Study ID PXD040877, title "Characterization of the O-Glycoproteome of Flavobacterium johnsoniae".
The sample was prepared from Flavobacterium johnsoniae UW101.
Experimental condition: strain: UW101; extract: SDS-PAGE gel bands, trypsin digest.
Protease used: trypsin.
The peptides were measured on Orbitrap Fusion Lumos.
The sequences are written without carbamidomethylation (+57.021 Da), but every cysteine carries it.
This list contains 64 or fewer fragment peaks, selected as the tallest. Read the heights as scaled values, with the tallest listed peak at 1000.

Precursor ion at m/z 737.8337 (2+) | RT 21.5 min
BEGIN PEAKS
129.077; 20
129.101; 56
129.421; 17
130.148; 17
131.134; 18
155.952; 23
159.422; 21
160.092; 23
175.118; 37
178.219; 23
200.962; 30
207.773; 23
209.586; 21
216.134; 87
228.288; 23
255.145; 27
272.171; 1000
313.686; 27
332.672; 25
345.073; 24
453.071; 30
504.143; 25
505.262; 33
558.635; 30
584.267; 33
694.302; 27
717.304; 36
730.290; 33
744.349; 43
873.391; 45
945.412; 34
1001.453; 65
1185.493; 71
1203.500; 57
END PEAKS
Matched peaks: y1 (175.12), y2 (272.17), y6 (744.35), y7 (873.39), y8 (1001.45), b10 (1203.50), y2-NH3 (255.15), b5-H2O (584.27), b10-H2O (1185.49), internal-SK (216.13)
Possible identities:
1) EESKQEEDIDPR - 0.90
Calculated mass: 1473.6583 Da | Mass error: -3.7 ppm | Share of listed intensity explained: 70% | Protein: DUF177 domain-containing protein (Fjoh_0648, A5FM91) | Protein positions: 158-169 | Residues the ladder does not order: E1-K4, E7-D10